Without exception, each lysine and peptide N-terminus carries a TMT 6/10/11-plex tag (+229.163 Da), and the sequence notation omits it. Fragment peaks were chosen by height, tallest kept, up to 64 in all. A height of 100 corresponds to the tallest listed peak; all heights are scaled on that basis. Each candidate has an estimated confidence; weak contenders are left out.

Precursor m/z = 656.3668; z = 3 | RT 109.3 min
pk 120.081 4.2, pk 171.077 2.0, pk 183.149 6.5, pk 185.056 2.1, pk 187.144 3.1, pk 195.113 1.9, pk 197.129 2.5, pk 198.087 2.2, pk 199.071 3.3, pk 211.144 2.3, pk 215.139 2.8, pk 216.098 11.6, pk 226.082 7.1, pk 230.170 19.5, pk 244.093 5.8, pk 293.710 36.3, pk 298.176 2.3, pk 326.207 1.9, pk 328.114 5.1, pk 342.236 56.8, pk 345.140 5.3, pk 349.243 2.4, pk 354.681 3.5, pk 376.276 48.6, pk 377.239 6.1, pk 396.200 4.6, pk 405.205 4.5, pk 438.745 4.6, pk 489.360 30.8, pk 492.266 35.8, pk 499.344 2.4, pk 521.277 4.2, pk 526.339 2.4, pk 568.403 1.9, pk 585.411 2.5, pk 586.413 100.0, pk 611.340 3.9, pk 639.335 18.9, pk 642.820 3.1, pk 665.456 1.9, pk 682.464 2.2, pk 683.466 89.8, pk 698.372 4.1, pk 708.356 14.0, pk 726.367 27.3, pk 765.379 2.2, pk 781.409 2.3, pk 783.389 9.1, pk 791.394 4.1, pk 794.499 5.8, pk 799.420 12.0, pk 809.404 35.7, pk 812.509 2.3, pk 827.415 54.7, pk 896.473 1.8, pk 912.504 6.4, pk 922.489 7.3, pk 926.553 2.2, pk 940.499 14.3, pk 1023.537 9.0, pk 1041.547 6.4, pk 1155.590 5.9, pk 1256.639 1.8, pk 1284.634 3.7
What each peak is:
immonium F: 120.081
internal PL-CO: 183.149
internal TI-CO: 187.144
internal PP: 195.113
internal TI-H2O: 197.129
internal TN-H2O: 198.087
internal PL: 211.144
internal TI: 215.139
internal TN: 216.098
internal NE-H2O: 226.082
intact tag: 230.170
internal NE: 244.093
y3^2: 293.710
y4^2: 342.236
internal TNE: 345.140
a1: 349.243
y1: 376.276
b1: 377.239
y2: 489.360
b2: 492.266
y3-H2O: 568.403
y3: 586.413
a3: 611.340
b3: 639.335
y4-H2O: 665.456
y4: 683.466
a4: 698.372
b4-H2O: 708.356
b4: 726.367
y5-H2O: 794.499
a5: 799.420
b5-H2O: 809.404
y5: 812.509
b5: 827.415
a6: 912.504
b6-H2O: 922.489
y6: 926.553
b6: 940.499
b7-H2O: 1023.537
b7: 1041.547
b8: 1155.590
a9: 1256.639
b9: 1284.634
Candidate peptides:
* FDFSTITNEPPLK (confidence 0.99)
Modifications: only the fixed ones
Elemental formula: C86[13C]8H145N17[15N]2O26
Calculated monoisotopic mass: 1966.0817 Da
Error: -1.6 ppm
Bond coverage: 12 of 12
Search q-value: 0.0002
Protein's organism: Drosophila melanogaster
Stretches of unproven order: none

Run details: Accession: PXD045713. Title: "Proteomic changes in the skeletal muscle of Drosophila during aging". The analysed material came from Drosophila melanogaster. Recorded for this sample: run type: fraction series; strain: w1118; material: thorax (skeletal muscle), male; mixed conditions: age 1 week and 8 weeks; fraction: 1. Proteolytic enzyme: trypsin. Fragment spectra were generated by HCD and measured on Orbitrap Fusion.